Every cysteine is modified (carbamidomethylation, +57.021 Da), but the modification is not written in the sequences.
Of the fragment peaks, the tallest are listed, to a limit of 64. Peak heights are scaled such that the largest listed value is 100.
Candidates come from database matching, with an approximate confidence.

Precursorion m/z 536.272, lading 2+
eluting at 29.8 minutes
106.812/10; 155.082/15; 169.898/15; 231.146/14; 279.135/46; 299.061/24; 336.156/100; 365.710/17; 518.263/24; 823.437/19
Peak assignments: y2 +YP at 279.135; y3 +G at 336.156
Hits:
- FLTSTSVGYP [very low, 35%]
Measured neutral mass: 1070.529 Da

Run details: The sample was taken from Ferrimicrobium acidiphilum DSM 19497. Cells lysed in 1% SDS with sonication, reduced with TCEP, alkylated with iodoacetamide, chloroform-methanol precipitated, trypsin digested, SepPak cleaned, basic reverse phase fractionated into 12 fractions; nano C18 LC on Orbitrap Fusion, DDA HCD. Protein cleavage by trypsin. Instrument = Orbitrap Fusion; fragmentation = HCD.